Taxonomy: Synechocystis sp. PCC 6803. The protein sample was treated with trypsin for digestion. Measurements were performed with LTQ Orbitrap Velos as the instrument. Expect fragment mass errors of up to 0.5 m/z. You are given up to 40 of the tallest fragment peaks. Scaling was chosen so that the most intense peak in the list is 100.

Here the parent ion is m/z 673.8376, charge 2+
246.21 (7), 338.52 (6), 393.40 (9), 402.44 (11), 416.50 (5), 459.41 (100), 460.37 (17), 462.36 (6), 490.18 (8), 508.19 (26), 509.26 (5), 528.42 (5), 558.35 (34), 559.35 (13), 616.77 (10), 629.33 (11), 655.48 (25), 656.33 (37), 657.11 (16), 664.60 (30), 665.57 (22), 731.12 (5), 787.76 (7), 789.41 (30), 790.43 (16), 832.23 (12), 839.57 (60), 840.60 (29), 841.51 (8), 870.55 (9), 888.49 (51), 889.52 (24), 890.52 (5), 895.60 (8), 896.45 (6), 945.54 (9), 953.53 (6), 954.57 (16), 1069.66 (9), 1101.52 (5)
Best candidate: GGYDDPALVGGVAR
Certainty: 99%
Formula: C58H91N17O20
Calculated monoisotopic mass: 1345.6626 Da
Matched intensity: 74%
Protein's organism: Synechocystis sp.
Measured neutral mass: 1345.661 Da
Order not shown by the fragments: P6-L8, G11-V12, A13-R14
Assigned peaks:
246.21,y2
393.40,b4
402.44,y4
459.41,y5
460.37,y5+i
490.18,b5-18
508.19,b5
509.26,b5+i
558.35,y6
559.35,y6+i
616.77,y12^2
664.60,parent-18^2
789.41,b8
790.43,b8+i
839.57,y9
840.60,y9+i
870.55,b9-18
888.49,b9
889.52,b9+i
945.54,b10
954.57,y10
1069.66,y11
1101.52,b12